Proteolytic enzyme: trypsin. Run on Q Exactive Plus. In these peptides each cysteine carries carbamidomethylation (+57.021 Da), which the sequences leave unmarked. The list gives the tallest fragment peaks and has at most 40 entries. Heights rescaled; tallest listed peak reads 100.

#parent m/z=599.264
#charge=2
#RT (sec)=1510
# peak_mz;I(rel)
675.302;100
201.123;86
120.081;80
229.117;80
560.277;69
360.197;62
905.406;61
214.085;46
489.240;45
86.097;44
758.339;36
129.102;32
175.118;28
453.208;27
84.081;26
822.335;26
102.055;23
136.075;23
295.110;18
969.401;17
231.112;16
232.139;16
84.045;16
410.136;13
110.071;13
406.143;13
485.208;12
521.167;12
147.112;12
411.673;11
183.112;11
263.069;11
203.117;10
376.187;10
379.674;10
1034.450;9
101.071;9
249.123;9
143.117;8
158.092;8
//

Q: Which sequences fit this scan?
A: VEFM(+15.99)DAEGAGR
P(correct): 99%
Could also be: -

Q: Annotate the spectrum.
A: 84.05 [E-H2O immonium]; 102.06 [E immonium]; 120.08 [F immonium]; 158.09 [y1-NH3]; 175.12 [y1]; 201.12 [a2]; 229.12 [b2]; 232.14 [y2]; 263.07 [int. M(+15.99)D]; 295.11 [int. FM(+15.99)]; 360.20 [y4]; 376.19 [b3]; 379.67 [y8-CH4SO 2+]; 410.14 [int. FM(+15.99)D]; 411.67 [y8 2+]; 453.21 [y9-CH4SO 2+]; 485.21 [y9 2+]; 489.24 [y5]; 560.28 [y6]; 675.30 [y7]; 758.34 [y8-CH4SO]; 822.34 [y8]; 905.41 [y9-CH4SO]; 969.40 [y9]; 1034.45 [y10-CH4SO]